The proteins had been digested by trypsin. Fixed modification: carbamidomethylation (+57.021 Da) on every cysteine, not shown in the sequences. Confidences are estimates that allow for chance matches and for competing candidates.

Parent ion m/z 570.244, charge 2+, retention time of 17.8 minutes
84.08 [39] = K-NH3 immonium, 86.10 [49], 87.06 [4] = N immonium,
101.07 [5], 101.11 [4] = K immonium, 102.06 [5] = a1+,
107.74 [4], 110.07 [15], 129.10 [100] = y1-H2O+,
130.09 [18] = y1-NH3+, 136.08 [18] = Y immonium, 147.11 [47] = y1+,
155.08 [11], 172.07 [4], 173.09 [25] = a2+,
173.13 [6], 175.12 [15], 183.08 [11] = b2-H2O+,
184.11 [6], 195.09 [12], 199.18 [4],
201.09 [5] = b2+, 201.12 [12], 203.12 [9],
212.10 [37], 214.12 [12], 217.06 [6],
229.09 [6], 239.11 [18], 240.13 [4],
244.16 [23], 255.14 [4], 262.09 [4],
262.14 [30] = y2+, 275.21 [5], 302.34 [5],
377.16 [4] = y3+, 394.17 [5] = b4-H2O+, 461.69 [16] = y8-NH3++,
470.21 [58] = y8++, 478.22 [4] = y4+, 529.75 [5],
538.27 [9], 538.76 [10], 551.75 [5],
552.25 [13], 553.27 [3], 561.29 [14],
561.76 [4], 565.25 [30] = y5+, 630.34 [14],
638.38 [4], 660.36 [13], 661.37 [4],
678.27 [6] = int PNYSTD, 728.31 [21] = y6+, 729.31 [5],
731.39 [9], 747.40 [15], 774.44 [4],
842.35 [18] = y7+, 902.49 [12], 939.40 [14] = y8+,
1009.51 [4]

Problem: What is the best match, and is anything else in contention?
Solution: EAPNYSTDDK [0.90]